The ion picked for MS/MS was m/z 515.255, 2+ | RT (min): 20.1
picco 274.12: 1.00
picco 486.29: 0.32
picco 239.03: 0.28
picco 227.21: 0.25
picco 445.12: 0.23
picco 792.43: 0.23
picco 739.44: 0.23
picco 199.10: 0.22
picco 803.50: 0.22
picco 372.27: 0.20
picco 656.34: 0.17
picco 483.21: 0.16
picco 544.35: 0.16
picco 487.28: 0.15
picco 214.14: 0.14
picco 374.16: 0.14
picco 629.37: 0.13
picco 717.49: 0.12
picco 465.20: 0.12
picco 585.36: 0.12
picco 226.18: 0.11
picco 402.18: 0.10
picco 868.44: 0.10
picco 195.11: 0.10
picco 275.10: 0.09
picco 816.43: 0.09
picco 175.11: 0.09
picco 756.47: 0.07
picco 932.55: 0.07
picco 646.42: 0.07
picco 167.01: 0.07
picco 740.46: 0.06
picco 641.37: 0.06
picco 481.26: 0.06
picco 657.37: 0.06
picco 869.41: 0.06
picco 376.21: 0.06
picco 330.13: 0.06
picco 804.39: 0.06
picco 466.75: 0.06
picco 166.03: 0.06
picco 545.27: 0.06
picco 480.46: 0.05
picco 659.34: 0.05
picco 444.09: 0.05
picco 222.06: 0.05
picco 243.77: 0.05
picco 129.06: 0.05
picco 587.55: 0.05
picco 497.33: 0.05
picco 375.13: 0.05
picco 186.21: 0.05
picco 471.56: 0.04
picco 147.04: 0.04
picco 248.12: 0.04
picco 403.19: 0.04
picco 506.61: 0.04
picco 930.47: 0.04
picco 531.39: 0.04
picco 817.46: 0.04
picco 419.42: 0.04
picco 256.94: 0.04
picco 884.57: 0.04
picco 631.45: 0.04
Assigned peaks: 175.11 -> y(1)+ +R, 274.12 -> y(2)+ +V, 486.29 -> y(4)+ +PD, 243.77 -> y(4)++, 585.36 -> y(5)+ +V, 656.34 -> y(6)+ +A, 803.50 -> y(7)+ +M(+15.99), 402.18 -> y(7)++, 932.55 -> y(8)+ +E, 466.75 -> y(8)++, 227.21 -> b(2)+ +PE, 374.16 -> b(3)+ +M(+15.99), 445.12 -> b(4)+ +A, 544.35 -> b(5)+ +V, 641.37 -> b(6)+ +P, 756.47 -> b(7)+ +D, 372.27 -> y(3)-NH3+, 199.10 -> a(2)+, 375.13 -> b(3)+ 13C, 545.27 -> b(5)+ 13C, 657.37 -> y(6)+ 13C, 804.39 -> y(7)+ 13C
ID: PEM(+15.99)AVPDVR (prob. 0.99)
Modified residues: oxidation on M3
Chemical formula: C43H72N12O15S
Protein: Periaxin (Prx, O55103)
Protein's organism: Mus musculus
Cleavage: one end was not made by the enzyme
Stretches of unproven order: none

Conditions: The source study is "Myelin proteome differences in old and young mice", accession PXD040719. The sample comes from Mus musculus. Sample conditions: strain: C57BL/6J; material: sciatic nerve myelin fraction (pooled nerves); extract: myelin isolated by sucrose gradient ultracentrifugation. The digestion used trypsin. These are HCD spectra acquired on Orbitrap Fusion Lumos. Fragments were measured at unit resolution, so match them within 0.5 m/z.